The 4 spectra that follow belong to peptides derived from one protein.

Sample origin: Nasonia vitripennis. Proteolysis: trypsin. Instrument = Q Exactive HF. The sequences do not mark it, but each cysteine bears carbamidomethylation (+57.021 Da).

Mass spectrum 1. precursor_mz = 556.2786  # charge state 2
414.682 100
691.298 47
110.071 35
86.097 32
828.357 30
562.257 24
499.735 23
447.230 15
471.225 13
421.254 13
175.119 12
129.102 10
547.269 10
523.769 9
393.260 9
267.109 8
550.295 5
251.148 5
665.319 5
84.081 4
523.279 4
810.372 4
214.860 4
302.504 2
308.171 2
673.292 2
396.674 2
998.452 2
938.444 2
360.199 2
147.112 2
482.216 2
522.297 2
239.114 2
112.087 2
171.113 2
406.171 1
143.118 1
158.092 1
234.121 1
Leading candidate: LGIHEDSANR
ID confidence: near certain, 99%
Competing matches: none
Assignments:
y1 +R 175.119
y3 +AN 360.199
y4 +S 447.230
y5 +D 562.257
y6 +E 691.298
y7 +H 828.357
y7^2 414.682
y8^2 +I 471.225
y9^2 +G 499.735
b2 +LG 171.113
b4 +IH 421.254
b5 +E 550.295
b6 +D 665.319
y1-17 158.092
y6-18 673.292
y7-17^2 406.171
a2 143.118
a4 393.260
precursor-18^2 547.269
int HE-28 239.114
int IH 251.148
int HE 267.109
int GIH 308.171
immonium L/I 86.097
immonium H 110.071
immonium R-17 112.087

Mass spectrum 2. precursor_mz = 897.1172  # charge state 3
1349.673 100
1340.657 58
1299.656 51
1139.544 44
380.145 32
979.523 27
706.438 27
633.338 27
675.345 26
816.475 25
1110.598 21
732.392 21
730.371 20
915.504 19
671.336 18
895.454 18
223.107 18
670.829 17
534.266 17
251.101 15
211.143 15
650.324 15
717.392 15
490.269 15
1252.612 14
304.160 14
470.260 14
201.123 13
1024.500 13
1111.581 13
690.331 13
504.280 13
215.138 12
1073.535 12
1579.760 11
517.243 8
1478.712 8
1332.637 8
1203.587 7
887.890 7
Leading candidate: KRGFEVVYMTEPIDEYVVQQMK
ID confidence: near certain, 99%
Competing matches: none
Assignments:
y4 534.266
y5 +V 633.338
y6 +V 732.392
y7 +Y 895.454
y8 +E 1024.500
y9 +D 1139.544
y10 +I 1252.612
y11 +P 1349.673
y11^2 675.345
y12 +E 1478.712
y13 +T 1579.760
b6 717.392
b7 +V 816.475
b8 +Y 979.523
b8^2 490.269
b9 +M 1110.598
b11 +TE 1340.657
b11^2 670.829
y4-17 517.243
y11-17 1332.637
int PI 211.143
b11^2 isotope 671.336

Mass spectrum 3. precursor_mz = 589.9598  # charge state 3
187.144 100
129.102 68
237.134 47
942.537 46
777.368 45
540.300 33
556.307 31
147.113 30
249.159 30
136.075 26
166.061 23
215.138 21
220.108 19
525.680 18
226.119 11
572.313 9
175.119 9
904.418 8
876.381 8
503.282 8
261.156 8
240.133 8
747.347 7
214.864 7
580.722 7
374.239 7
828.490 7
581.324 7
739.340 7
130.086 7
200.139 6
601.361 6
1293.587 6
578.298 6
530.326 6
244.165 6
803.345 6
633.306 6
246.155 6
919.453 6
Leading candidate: TIKEKYEEDEELNK
ID confidence: near certain, 99%
Competing matches: none
Assignments:
y1 +K 147.113
y2 +N 261.156
y3 +L 374.239
y4 +E 503.282
y6 +DE 747.347
y12^2 777.368
b2 +TI 215.138
y1-18 129.102
y1-17 130.086
a2 187.144
immonium Y 136.075

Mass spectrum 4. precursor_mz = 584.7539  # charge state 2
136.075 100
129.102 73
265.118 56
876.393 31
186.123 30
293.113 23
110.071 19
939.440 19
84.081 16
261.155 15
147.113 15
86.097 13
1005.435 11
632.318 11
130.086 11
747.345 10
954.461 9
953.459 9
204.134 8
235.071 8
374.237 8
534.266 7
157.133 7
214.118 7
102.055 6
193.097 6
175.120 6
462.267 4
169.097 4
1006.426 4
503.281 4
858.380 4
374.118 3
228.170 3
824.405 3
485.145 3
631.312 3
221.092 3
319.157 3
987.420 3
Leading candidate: YEEDEELNK
ID confidence: near certain, 99%
Competing matches: none
Assignments:
y1 +K 147.113
y2 +N 261.155
y3 +L 374.237
y4 +E 503.281
y5 +E 632.318
y6 +D 747.345
y7 +E 876.393
y8 +E 1005.435
b2 +YE 293.113
y1-18 129.102
y1-17 130.086
y7-18 858.380
y8-18 987.420
a2 265.118
int EED 374.118
immonium K-17 84.081
immonium L/I 86.097
immonium E 102.055
immonium Y 136.075

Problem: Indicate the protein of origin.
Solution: Heat shock protein 83 (A0A7M7GKI1).

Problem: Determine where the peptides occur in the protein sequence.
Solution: TIKEKYEEDEELNK (271-284), YEEDEELNK (276-284), LGIHEDSANR (439-448), KRGFEVVYMTEPIDEYVVQQMK (505-526).

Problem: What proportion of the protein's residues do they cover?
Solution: 46 of 723 amino acid residues (6%).